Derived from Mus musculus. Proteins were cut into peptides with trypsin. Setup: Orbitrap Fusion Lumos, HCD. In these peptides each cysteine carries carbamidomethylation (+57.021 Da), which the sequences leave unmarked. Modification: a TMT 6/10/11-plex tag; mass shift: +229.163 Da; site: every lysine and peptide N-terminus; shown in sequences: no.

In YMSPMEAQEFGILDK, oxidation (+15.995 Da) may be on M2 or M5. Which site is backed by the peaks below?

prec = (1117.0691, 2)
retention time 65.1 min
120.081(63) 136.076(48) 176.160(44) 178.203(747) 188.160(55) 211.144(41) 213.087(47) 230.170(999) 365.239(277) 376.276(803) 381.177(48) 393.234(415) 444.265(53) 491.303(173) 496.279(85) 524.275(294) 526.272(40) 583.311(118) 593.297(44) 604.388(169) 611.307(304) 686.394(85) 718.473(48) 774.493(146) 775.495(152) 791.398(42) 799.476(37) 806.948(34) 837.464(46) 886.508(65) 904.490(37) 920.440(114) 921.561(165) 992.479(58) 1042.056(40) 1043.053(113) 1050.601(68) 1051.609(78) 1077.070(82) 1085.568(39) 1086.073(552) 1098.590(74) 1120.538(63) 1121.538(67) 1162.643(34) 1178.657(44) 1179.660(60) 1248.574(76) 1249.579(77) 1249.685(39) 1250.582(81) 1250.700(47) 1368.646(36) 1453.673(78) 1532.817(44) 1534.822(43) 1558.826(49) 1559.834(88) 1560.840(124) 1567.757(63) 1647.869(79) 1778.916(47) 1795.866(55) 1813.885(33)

With the modification on M5 there is a fit to b2 at 524.275 and b3 at 611.307; with it on M2 there is not. Site: M5. Peptide: YMSPM(ox)EAQEFGILDK.

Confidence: 0.99
What each peak is:
F immonium 120.08
Y immonium 136.08
whole tag 230.17
a1 365.24
y1 376.28
b1 393.23
y2 491.30
a2 496.28
b2 524.28
a3 583.31
b3-H2O 593.30
y3 604.39
b3 611.31
y5 774.49
b5-CH4SO 791.40
b6-CH4SO 920.44
y6 921.56
y7 1050.60
y7 iso1 1051.61
y8 1178.66
y8 iso1 1179.66
b9-CH4SO 1248.57
b9-CH4SO iso1 1249.58
b9-CH4SO iso2 1250.58
y12-CH4SO 1558.83
y12-CH4SO iso1 1559.83
y12-CH4SO iso2 1560.84